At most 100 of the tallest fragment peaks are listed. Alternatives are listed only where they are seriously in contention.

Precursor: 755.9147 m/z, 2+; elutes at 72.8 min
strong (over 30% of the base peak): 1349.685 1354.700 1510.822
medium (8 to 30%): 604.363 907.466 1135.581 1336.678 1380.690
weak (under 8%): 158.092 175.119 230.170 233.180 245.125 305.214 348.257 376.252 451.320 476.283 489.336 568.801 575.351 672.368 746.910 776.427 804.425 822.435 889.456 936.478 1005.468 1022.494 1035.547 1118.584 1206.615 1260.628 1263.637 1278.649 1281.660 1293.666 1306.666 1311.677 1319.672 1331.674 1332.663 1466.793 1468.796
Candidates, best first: {"[TMTpro]-AIDMSNVTLSR": 0.99}
Formula: C57[13C]7H112N16[15N]2O21S
Theoretical neutral mass: 1509.8146 Da
Mass error: +0.2 ppm
Protein match: Ryanodine receptor 2 (Ryr2, B0LPN4)
Protein positions: 2817-2827
Species: Rattus norvegicus
Peaks accounted for: 175.12 is y1 | 476.28 is y4 | 575.35 is y5 | 776.43 is y7 | 907.47 is y8 | 1022.49 is y9 | 1135.58 is y10 | 376.25 is b1 | 489.34 is b2 | 604.36 is b3 | 822.44 is b5 | 936.48 is b6 | 1035.55 is b7 | 158.09 is y1-NH3 | 245.13 is y2-NH3 | 672.37 is y6-NH3 | 889.46 is y8-H2O | 1005.47 is y9-NH3 | 804.43 is b5-H2O | 1118.58 is b8-H2O | 1319.67 is b10-NH3 | 348.26 is a1 | 746.91 is p-H2O^2 | 1510.82 is p | 305.21 is intact tag

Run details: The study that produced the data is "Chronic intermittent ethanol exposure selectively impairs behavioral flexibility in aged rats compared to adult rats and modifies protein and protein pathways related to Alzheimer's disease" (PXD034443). Derived from Rattus norvegicus. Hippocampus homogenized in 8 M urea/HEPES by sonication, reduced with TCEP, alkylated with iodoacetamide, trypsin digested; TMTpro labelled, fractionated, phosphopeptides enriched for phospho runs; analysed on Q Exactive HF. Sample conditions: material: hippocampus; time: young adult (8 weeks old at start); tmt mix: ethanol gavage and water gavage rats; fraction: 5. The proteins had been digested by trypsin. Recorded on Q Exactive HF.